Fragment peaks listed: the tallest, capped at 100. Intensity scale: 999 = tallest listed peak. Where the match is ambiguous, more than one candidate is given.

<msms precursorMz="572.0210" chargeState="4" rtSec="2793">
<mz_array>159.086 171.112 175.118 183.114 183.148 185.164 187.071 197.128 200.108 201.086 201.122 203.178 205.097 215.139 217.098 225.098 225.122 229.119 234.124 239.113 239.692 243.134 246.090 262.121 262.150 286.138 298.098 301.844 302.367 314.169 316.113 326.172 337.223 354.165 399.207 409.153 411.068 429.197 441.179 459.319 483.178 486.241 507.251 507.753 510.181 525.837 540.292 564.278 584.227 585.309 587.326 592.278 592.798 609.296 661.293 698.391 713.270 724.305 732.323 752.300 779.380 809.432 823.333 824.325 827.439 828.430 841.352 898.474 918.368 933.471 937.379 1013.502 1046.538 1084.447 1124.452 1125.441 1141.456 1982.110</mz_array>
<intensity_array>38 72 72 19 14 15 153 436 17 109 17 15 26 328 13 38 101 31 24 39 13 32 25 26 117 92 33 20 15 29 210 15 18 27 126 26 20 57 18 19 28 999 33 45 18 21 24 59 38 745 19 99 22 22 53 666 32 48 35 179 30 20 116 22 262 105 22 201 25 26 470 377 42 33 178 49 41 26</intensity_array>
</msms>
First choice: EIETHC(cam)ANFGLDAELVSHSR
Posterior probability: 99%
Elemental formula: C96H149N29O34S
Calculated monoisotopic mass: 2284.0542 Da
Cleavages seen: 11 of 19
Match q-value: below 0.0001
Protein match: Elongation factor 3 (SMACR_03040, A0A8S8ZNZ7)
Position in protein: 886-905
Marked peaks: 171.112 = int GL, 175.118 = y1, 187.071 = int DA, 200.108 = y3++, 201.086 = int AE, 201.122 = int LD-CO, 205.097 = int FG, 215.139 = a2, 225.098 = int SH, 225.122 = b2-H2O, 229.119 = int LD, 239.113 = int TH, 243.134 = b2, 262.150 = y2, 286.138 = int GLD, 298.098 = int HC(cam), 314.169 = int AEL, 316.113 = int DAE, 354.165 = b3-H2O, 399.207 = y3, 429.197 = int LDAE, 483.178 = int HC(cam)AN, 486.241 = y4, 507.251 = y9++, 585.309 = y5, 592.278 = b5-H2O, 698.391 = y6, 752.300 = b6-H2O, 809.432 = y7-H2O, 823.333 = b7-H2O, 827.439 = y7, 841.352 = b7, 898.474 = y8, 937.379 = b8-H2O, 1013.502 = y9, 1084.447 = b9-H2O, 1141.456 = b10-H2O

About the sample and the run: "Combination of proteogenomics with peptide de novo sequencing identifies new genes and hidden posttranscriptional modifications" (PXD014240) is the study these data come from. The sample derives from Sordaria macrospora. The enzyme used for digestion was trypsin.